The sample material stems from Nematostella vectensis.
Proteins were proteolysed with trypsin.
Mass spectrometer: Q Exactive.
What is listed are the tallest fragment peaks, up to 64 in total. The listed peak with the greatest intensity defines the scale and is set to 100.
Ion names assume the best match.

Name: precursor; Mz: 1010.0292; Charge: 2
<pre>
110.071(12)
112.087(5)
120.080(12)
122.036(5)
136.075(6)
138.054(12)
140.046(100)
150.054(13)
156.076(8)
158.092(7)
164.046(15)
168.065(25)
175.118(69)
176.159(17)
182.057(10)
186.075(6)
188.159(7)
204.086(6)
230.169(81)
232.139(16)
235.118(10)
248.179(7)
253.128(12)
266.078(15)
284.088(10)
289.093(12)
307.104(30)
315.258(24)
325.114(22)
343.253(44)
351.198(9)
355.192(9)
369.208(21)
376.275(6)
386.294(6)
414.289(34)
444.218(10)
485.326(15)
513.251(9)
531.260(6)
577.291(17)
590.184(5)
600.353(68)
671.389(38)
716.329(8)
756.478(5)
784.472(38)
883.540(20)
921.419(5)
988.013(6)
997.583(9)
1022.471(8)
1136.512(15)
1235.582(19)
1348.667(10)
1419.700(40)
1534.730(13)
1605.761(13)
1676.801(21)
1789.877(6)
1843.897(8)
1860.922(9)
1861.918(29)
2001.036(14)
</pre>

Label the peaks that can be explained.
175.118 y(1) +R, 577.291 y(5), 921.419 y(8) +TNE, 1022.471 y(9) +T, 1136.512 y(10) +N, 1235.582 y(11) +V, 1348.667 y(12) +I, 1419.700 y(13) +A, 1534.730 y(14) +D, 1605.761 y(15) +A, 1676.801 y(16) +A, 343.253 b(1) +[TMT6plex]-L, 414.289 b(2) +A, 485.326 b(3) +A, 600.353 b(4) +D, 671.389 b(5) +A, 784.472 b(6) +I, 883.540 b(7) +V, 997.583 b(8) +N, 158.092 y(1)-NH3, 315.258 a(1), 386.294 a(2), 756.478 a(6), 112.087 imm(R-NH3), 230.169 tag ion

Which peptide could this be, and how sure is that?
{"[TMT6plex]-LAADAIVNTTNESLSDR": "near certain"}

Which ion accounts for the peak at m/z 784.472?
The peak at m/z 784.472 is b(6): the first 6 residues (LAADAI), charge 1+.

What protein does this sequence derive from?
Protein GDAP2 homolog (gdap2, A7T167), residues 63 to 79.